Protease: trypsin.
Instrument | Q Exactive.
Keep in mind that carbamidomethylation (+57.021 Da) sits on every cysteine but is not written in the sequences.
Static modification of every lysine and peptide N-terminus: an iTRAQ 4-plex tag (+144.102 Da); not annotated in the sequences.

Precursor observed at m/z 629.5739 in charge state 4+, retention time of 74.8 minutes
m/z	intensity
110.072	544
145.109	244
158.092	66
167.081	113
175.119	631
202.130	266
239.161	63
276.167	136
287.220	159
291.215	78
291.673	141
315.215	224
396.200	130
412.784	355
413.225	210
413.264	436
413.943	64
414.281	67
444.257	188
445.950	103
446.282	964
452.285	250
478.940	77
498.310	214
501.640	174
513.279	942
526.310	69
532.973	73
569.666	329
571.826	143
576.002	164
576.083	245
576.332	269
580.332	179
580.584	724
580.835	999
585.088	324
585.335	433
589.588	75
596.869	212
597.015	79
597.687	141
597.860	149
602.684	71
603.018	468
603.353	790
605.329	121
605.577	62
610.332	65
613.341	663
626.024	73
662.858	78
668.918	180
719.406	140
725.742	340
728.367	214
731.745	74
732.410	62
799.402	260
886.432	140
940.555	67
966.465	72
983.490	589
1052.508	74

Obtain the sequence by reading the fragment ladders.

Precursor at m/z 629.5739 and 4+, hence neutral mass 2514.266 Da.

y series read C-terminus first; origin at water plus a proton (19.018):
y1 175.119: +156.101 = R
y2 276.167: +101.048 = T
y3 413.225: +137.058 = H
y4 526.310: +113.085 = L/I
y5 613.341: +87.031 = S
y6 728.367: +115.026 = D
y7 799.402: +71.035 = A
y8 886.432: +87.030 = S
y9 983.490: +97.058 = P
From the last y ion up to MH+: 1531.78 = residues not identified by this step

b ladder, read from the N-terminal end, beginning with a proton (1.007):
b1 202.130: +201.123 = G with the terminal +144.10
b2 315.215: +113.085 = L/I
b3 444.257: +129.042 = E

Joining the ladders at b 444.257 and y 983.490: 1088.53 = residues not identified by this step

That gives GLE[1088.53]PSADSLHTR; these steps do not settle the rest. L is written for L/I.

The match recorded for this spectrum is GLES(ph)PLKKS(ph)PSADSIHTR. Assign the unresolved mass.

1088.53: S(ph)PLK(itraq4)K(itraq4)S(ph), 1088.528 by calculation
Whole peptide: calculated 2514.261 Da, measured 2514.266.

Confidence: 0.99
Peak annotations: {"y1": 175.12, "y2": 276.17, "y3": 413.23, "y4": 526.31, "y5": 613.34, "y6": 728.37, "y7": 799.40, "y8": 886.43, "y9": 983.49, "b1": 202.13, "b2": 315.22, "b3": 444.26, "y1-NH3": 158.09, "y3-NH3": 396.20, "y9-NH3": 966.47, "y10-H3PO4": 1052.51, "y11-H3PO4++": 662.86, "b4-H3PO4": 513.28, "b5-H3PO4": 610.33, "b7-H3PO4++": 498.31, "a2": 287.22, "Imm-H": 110.07, "intact tag": 145.11}